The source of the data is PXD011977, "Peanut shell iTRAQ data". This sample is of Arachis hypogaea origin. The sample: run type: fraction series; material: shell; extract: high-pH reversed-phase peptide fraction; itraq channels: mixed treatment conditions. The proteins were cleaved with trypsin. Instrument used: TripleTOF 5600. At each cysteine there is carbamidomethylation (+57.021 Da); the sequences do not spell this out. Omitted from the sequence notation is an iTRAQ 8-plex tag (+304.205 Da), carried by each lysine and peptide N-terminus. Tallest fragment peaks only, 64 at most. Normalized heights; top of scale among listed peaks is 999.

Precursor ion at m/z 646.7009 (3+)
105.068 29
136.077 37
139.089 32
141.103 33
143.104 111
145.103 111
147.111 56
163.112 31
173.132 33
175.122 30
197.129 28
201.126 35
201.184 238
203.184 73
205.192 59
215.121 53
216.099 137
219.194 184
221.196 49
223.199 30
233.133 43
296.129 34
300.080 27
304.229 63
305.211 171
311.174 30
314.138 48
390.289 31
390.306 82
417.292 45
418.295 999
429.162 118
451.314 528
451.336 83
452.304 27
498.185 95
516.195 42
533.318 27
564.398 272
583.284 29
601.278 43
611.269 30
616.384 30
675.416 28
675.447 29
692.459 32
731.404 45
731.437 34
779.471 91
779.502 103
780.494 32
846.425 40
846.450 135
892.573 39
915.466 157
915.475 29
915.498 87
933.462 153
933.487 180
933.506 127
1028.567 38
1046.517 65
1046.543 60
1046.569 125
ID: LPTDDSLLSQIK, 99%
PTMs: only the fixed ones; Elemental formula: C72[13C]14H148N20[15N]2O27; Mass error: -25.0 ppm; Matched intensity: 52%; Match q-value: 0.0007; Species: Arachis hypogaea; Residues the ladder does not order: P2-D4
Matched peaks:
105.068 29 n/a
136.077 37 n/a
139.089 32 n/a
141.103 33 n/a
143.104 111 n/a
145.103 111 n/a
147.111 56 n/a
163.112 31 n/a
173.132 33 n/a
175.122 30 n/a
197.129 28 n/a
201.126 35 n/a
201.184 238 n/a
203.184 73 n/a
205.192 59 n/a
215.121 53 n/a
216.099 137 internal SQ
219.194 184 n/a
221.196 49 n/a
223.199 30 n/a
233.133 43 n/a
296.129 34 n/a
300.080 27 n/a
304.229 63 n/a
305.211 171 tag ion
311.174 30 n/a
314.138 48 n/a
390.289 31 n/a
390.306 82 a1
417.292 45 n/a
418.295 999 b1
429.162 118 internal PTDD
451.314 528 y1
451.336 83 n/a
452.304 27 n/a
498.185 95 n/a
516.195 42 internal PTDDS
533.318 27 n/a
564.398 272 y2
583.284 29 n/a
601.278 43 n/a
611.269 30 n/a
616.384 30 n/a
675.416 28 n/a
675.447 29 y3-NH3
692.459 32 y3
731.404 45 n/a
731.437 34 b4
779.471 91 n/a
779.502 103 y4
780.494 32 n/a
846.425 40 n/a
846.450 135 b5
892.573 39 y5
915.466 157 n/a
915.475 29 b6-H2O
915.498 87 n/a
933.462 153 n/a
933.487 180 b6
933.506 127 n/a
1028.567 38 b7-H2O
1046.517 65 n/a
1046.543 60 n/a
1046.569 125 b7